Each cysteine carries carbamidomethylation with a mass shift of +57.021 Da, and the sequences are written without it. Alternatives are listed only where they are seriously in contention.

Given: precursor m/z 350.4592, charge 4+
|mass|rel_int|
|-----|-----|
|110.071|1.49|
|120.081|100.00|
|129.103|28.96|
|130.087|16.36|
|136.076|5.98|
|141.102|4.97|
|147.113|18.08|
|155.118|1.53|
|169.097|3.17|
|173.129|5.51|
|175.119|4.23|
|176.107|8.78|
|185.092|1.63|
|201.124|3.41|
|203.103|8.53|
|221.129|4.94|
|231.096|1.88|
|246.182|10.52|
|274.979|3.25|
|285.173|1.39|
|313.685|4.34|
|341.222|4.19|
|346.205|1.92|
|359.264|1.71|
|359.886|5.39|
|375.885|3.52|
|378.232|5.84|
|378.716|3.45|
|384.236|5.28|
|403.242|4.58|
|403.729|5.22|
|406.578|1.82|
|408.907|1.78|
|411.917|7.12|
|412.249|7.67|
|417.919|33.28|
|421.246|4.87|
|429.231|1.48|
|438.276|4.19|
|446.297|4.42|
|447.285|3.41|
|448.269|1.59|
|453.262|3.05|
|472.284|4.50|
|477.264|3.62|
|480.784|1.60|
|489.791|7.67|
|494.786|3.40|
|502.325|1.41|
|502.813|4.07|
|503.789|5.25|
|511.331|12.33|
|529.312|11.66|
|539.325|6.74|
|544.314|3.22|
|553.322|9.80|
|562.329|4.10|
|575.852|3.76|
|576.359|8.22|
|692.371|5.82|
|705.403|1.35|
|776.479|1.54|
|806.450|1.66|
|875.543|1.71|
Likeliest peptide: FTEKRYKSIVK - 99%
Formula: C65H107N17O17; Calculated mass: 1397.8031 Da; Intensity explained: 65%; Bond coverage: 8 of 10; Observed mass: 1397.808 Da; Order not shown by the fragments: R5-K7
Assignments:
| m/z | ion |
|---|---|
| 120.081 | imm. F |
| 129.103 | y1-H2O |
| 130.087 | y1-NH3 |
| 136.076 | imm. Y |
| 147.113 | y1 |
| 173.129 | int. SI-CO |
| 201.124 | int. SI |
| 203.103 | int. TE-CO |
| 221.129 | a2 |
| 231.096 | int. TE |
| 246.182 | y2 |
| 341.222 | y8^3 |
| 346.205 | parent-NH3^4 |
| 359.264 | y3 |
| 384.236 | y9^3 |
| 417.919 | y10^3 |
| 438.276 | y7-H2O^2 |
| 446.297 | y4 |
| 447.285 | y7^2 |
| 448.269 | int. KRY |
| 477.264 | b7^2 |
| 502.325 | y8-H2O^2 |
| 502.813 | y8-NH3^2 |
| 511.331 | y8^2 |
| 575.852 | y9^2 |
| 576.359 | int. KRYK |
| 875.543 | y7-H2O |

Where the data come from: Organism: Homo sapiens. The protease here was trypsin. Fragment ions were generated by HCD.